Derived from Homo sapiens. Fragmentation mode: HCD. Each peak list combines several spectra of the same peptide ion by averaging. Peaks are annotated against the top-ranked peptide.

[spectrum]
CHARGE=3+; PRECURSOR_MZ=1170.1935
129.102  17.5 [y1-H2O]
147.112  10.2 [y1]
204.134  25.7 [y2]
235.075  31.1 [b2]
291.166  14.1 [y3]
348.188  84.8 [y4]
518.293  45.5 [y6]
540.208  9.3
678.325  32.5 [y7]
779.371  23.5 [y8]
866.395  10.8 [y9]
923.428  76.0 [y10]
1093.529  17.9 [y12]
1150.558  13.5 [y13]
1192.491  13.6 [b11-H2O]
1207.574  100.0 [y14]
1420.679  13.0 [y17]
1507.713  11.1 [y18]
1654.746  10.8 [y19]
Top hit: M[+15.9949]SGEC[+57.0215]TSQVTISSVGGSAVM[+15.9949]SGGVGGGLGSTC[+57.0215]GLGSGK, strong, 90%
Mods: oxidation on M1, carbamidomethylation on C5, oxidation on M20 and carbamidomethylation on C32 | Molecular formula: C137H234N42O57S4 | Share of listed intensity explained: 98% | Bonds covered: 16 of 37 | Protein match: Keratin, type II cytoskeletal 78 (KRT78, Q8N1N4) | Protein's organism: Homo sapiens | Order not shown by the fragments: M1-S2, G3-V19, G22-V24, G27-L28, G33-L34